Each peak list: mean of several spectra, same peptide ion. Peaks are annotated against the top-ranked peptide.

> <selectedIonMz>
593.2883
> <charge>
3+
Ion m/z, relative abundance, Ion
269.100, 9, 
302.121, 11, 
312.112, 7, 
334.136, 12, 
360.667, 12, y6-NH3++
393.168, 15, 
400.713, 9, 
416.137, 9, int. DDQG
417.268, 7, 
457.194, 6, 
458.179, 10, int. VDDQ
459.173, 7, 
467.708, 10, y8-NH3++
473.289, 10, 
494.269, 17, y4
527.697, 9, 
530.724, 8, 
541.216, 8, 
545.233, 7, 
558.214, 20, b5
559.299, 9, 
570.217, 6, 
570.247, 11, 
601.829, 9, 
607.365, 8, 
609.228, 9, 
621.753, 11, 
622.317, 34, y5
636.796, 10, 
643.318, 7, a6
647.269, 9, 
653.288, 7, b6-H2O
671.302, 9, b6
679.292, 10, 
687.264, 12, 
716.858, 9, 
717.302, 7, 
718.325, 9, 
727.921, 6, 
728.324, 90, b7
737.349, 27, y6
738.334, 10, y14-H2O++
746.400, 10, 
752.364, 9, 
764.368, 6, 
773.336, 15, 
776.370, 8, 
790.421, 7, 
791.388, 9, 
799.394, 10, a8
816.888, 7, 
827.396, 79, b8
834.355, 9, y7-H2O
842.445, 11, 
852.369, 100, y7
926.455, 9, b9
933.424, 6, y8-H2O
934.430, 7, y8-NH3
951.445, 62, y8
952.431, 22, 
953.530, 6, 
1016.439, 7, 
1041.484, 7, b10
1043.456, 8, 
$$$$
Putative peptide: FHTGDIGVVDDQGYVR
ID confidence: 99%
PTMs: none
Monoisotopic mass: 1776.8431 Da
Backbone bonds with an ion: 8 of 15
Order not shown by the fragments: F1-D5, G13-R16

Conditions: The origin of the sample is Zea mays. Which fragmentation method? CID.